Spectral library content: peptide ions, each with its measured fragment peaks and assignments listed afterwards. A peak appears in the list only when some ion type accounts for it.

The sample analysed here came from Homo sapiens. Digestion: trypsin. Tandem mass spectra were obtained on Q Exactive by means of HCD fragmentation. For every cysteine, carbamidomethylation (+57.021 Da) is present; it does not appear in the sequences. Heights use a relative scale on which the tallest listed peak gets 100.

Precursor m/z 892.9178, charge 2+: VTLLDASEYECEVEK
129.102 23 y1-H2O+
136.075 21 immonium Y
147.112 20 y1+
173.128 28 a2+
183.112 58 b2-H2O+
187.144 32 TL-CO internal
199.180 71 LL-CO internal
201.123 52 b2+
215.138 29 TL internal
227.175 42 LL internal
229.118 17 LD internal
258.144 22 y2-H2O+
290.079 21 EC internal
296.196 100 b3-H2O+
314.207 18 b3+
342.202 19 LLD internal
375.220 17 y3+
664.295 26 y5+
956.404 36 y7+
1085.445 16 y8+
1172.481 25 y9+
1243.509 19 y10+
1358.545 38 y11+
1471.621 26 y12+
Confidence in the match: very high